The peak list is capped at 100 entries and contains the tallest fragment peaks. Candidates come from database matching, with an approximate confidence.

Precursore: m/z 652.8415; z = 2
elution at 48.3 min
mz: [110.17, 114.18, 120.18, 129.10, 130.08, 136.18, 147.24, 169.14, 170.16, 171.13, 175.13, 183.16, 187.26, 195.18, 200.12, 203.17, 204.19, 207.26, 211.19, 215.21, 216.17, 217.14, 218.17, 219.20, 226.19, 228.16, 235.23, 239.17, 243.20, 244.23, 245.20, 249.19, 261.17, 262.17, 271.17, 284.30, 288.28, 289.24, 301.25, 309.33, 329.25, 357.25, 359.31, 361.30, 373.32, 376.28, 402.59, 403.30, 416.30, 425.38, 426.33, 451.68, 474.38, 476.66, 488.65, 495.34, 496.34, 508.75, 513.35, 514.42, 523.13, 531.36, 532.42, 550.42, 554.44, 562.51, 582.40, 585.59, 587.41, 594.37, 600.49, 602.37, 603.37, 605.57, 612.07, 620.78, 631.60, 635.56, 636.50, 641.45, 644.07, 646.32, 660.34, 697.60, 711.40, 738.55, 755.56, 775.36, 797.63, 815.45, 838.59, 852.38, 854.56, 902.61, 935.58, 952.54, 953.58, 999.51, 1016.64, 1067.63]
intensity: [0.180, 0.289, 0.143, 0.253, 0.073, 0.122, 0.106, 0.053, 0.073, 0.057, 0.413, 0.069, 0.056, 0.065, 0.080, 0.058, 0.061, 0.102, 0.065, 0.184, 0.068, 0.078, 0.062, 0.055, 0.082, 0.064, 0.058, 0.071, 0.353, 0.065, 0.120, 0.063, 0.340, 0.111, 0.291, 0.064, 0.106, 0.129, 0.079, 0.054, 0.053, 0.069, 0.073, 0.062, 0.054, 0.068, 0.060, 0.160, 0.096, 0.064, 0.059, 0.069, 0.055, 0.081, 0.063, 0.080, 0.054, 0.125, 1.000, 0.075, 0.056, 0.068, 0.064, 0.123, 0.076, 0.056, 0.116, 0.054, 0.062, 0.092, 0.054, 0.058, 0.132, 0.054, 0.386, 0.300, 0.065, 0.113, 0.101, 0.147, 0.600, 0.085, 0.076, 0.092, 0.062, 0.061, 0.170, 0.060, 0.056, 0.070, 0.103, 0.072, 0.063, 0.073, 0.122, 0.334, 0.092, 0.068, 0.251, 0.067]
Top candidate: (ac)-VFNM(ox)NKPGALR - 85%
Mods: acetylation on the N-terminus and oxidation on M4
Calculated mass: 1303.6707 Da
Explained intensity: 41%
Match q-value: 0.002
Neutral mass: 1303.668 Da
Order not shown by the fragments: none
Identified fragments:
  114.18 a1
  120.18 imm F
  175.13 y1
  261.17 a2
  271.17 b2-H2O or y2-NH3
  288.28 y2
  289.24 b2
  359.31 y3
  403.30 b3
  416.30 y4
  495.34 y5-H2O
  513.35 y5
  514.42 y5 iso1
  550.42 b4
  582.40 y10^2+
  641.45 y6
  644.07 prec-H2O^2+
  646.32 b5-H2O
  738.55 y7-NH3
  755.56 y7
  775.36 b6-NH3
  902.61 y8
  1016.64 y9

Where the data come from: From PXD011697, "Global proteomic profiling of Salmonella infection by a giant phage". Conditions of this sample: organism: Salmonella enterica serovar Typhimurium; material: cells; medium: M9CA medium with glucose. The digestion used trypsin. The mass spectrometer was Orbitrap Fusion Lumos. The fragment scans are low resolution (about ±0.5 m/z).